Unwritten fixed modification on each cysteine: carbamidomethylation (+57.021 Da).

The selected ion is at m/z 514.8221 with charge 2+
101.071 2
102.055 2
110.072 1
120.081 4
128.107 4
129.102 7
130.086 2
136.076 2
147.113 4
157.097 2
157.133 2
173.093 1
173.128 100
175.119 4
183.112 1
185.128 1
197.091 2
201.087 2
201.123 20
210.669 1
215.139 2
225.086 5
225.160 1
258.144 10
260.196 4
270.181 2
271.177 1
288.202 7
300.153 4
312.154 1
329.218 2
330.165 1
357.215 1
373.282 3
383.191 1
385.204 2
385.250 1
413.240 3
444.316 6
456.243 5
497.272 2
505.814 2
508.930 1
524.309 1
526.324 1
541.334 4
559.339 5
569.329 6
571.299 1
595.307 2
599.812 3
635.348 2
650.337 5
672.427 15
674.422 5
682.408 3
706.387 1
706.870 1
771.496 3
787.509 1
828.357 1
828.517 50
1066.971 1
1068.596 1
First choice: SIGVLDALLK (confident)
PTMs: none
Elemental formula: C47H85N11O14
Theoretical neutral mass: 1027.6277 Da
Cleavages seen: 8 of 9
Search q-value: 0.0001
Residues the ladder does not order: S1-I2
Explained peaks: y1-H2O = 129.102, y1-NH3 = 130.086, y1 = 147.113, int(GV) = 157.097, int(AL-CO) = 157.133, a2 = 173.128, b2-H2O = 183.112, int(AL) = 185.128, b2 = 201.123, b3 = 258.144, y2 = 260.196, int(IGV) = 270.181, int(LDA) = 300.153, a4 = 329.218, b4 = 357.215, y3 = 373.282, int(LDAL) = 413.240, y4 = 444.316, p-H2O 2+ = 505.814, y5-H2O = 541.334, y5 = 559.339, y6 = 672.427, y7 = 771.496, y8 = 828.517

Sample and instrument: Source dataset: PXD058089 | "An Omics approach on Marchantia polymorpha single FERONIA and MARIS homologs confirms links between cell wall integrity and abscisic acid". The biological source of the sample is Marchantia polymorpha. Conditions of this sample: run type: fraction series; material: thallus with rhizoids; pooled conditions: Tak-1, Tak-2, Mpfer-1, Mpmri-1; extract: strong cation exchange fractionation; fraction: SCX fraction 8. Proteins were cut into peptides with trypsin. Fragmentation was carried out by HCD, with Q Exactive Plus as the instrument.